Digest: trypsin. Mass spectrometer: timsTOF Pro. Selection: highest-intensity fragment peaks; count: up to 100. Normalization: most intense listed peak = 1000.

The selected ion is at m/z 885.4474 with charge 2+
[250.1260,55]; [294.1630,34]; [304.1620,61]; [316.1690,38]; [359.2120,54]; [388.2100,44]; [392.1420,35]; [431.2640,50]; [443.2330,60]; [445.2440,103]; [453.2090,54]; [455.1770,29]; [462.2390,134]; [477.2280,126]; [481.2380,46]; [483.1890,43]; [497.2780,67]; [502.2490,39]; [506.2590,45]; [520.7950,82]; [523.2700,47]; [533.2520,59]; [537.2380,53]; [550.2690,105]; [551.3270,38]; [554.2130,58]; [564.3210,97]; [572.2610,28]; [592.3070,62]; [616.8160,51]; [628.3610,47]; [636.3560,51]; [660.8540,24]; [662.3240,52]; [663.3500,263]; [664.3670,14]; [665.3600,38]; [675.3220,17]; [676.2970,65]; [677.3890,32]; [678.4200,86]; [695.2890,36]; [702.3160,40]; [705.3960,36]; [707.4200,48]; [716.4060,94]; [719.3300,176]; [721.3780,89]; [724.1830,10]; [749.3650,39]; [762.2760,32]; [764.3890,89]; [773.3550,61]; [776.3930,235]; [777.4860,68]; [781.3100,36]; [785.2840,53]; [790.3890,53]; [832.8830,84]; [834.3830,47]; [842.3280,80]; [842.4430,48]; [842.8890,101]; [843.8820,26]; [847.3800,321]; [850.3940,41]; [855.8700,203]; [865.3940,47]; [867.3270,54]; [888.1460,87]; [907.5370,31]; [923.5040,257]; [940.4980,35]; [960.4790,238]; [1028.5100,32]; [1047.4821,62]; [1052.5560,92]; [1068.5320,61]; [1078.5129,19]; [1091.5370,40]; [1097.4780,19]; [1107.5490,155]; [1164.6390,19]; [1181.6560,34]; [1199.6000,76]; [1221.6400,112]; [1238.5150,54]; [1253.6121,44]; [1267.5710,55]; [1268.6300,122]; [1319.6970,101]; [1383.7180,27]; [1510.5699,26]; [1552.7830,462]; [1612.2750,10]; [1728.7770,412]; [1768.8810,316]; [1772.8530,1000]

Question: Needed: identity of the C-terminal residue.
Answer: That is lysine (K).

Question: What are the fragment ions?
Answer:
- 462.2390: y4
- 719.3300: y7
- 847.3800: y9
- 960.4790: y10
- 1107.5490: y11
- 776.3930: y15^2+
- 316.1690: b3
- 550.2690: b5
- 663.3500: b6
- 923.5040: b8
- 702.3160: y7-17
- 773.3550: y8-17
- 431.2640: internal IFLG
- 445.2440: internal PAYI
- 705.3960: internal PAYIFL

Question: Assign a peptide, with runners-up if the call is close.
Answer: FAPAYIFLGAGAENSNK
Estimated confidence: very high

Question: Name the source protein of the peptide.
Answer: DUF3078 domain-containing protein (BKM63_08610, A0A1J7BW74), residues 155 to 171; it is shared, with other genes numbering 1.

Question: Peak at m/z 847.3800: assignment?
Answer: The signal at m/z 847.3800 is annotated y9: the last 9 residues (GAGAENSNK), charge 1+.